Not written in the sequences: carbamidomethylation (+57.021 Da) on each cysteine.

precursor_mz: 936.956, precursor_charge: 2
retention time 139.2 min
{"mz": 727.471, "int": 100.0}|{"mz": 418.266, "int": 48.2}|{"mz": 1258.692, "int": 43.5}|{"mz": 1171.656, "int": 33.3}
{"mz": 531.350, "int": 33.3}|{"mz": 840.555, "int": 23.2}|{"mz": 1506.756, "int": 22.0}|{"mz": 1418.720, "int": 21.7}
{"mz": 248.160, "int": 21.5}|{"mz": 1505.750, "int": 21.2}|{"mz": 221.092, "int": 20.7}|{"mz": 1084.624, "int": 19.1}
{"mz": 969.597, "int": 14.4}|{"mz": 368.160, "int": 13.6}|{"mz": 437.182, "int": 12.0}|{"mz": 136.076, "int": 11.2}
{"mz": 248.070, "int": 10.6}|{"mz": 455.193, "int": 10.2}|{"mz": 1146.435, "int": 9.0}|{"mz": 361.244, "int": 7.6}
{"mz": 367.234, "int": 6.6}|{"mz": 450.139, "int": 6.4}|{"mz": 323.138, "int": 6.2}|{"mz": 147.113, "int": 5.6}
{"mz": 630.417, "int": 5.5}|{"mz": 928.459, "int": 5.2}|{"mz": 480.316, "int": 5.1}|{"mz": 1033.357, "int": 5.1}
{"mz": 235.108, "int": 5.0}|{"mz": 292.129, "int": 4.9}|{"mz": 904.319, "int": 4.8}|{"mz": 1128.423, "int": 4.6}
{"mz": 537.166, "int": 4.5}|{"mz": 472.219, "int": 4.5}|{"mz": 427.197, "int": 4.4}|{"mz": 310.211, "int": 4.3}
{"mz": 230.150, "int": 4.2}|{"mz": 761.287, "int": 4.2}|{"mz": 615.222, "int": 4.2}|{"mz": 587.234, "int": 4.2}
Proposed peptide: YGFSCSSDELPVLGLTK
How sure: near certain, 99%
Runners-up: none
Calculated monoisotopic mass: 1871.8975 Da | Share of listed intensity explained: 94% | Taxon: Homo sapiens | Precursor neutral mass: 1871.897 Da | Residues the ladder does not order: Y1-G2
Peak labels: 147.113 is y1 | 248.160 is y2 | 361.244 is y3 | 418.266 is y4 | 531.350 is y5 | 630.417 is y6 | 727.471 is y7 | 840.555 is y8 | 969.597 is y9 | 1084.624 is y10 | 1171.656 is y11 | 1258.692 is y12 | 1418.720 is y13 | 1505.750 is y14 | 221.092 is b2 | 368.160 is b3 | 455.193 is b4 | 615.222 is b5 | 904.319 is b8 | 1033.357 is b9 | 1146.435 is b10 | 230.150 is y2-H2O | 437.182 is b4-H2O | 1128.423 is b10-H2O | 427.197 is a4 | 235.108 is FS internal | 248.070 is SC internal | 292.129 is GFS internal | 310.211 is LPV internal | 367.234 is PVLG internal | 480.316 is PVLGL internal | 136.076 is imm. Y | 1506.756 is y14 isotope

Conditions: Sample from Homo sapiens. The sample: strain: OVCAR433; material: exosomes from cell culture; health: epithelial ovarian cancer; method: Q Exactive LC-MS/MS. Ion dissociation was performed by HCD.